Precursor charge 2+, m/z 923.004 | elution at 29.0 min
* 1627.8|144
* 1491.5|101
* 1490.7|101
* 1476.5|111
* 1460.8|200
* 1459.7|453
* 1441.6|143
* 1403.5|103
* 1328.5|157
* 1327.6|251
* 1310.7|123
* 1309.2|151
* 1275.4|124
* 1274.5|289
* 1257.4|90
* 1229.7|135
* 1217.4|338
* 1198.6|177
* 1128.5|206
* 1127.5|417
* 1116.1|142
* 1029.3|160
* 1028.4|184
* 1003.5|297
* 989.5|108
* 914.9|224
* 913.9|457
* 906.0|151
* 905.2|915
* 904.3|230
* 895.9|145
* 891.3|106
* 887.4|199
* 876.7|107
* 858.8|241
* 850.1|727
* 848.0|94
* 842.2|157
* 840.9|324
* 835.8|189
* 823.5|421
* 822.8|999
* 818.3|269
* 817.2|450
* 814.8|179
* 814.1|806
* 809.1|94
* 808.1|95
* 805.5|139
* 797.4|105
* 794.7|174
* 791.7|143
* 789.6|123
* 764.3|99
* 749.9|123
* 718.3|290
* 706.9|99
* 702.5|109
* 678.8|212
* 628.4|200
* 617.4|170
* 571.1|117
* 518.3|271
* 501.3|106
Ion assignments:
501.3	y(4)-NH3
518.3	y(4)
571.1	b(6)
617.4	y(5)
628.4	b(7)
718.3	y(6)
794.7	y(15)^2
817.2	y(7)
818.3	y(7) isotope
822.8	y(16)^2
842.2	b(9)
850.1	b(17)^2
887.4	y(17)^2
913.9	p-H2O^2
1003.5	y(9)
1028.4	b(11)
1127.5	b(12)
1128.5	b(12) isotope
1217.4	y(11)
1274.5	y(12)
1275.4	y(12) isotope
1310.7	b(14)-NH3
1327.6	b(14)
1328.5	b(14) isotope
1459.7	y(14)
1460.8	y(14) isotope
1490.7	b(15)
1627.8	b(16)
Best hit: AEGKGQGTLSVVTVYHAK (0.99)
PTMs: none | Calculated monoisotopic mass: 1843.9792 Da | Intensity explained: 53% | Cleavages seen: 14 of 17 | From protein: Complement C3 (C3, Q2UVX4) | Protein's organism: Bos taurus | Neutral mass: 1843.993 Da

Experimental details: Sample source (organism): Homo sapiens. Conditions of this sample: material: cultured cells; health: colorectal cancer; mixed cell lines: SW480 (non-metastatic) and SW620 (metastatic). Peptides were produced with trypsin as the protease. Instrument: LTQ Orbitrap Velos. Fragment m/z values are accurate only to about 0.5.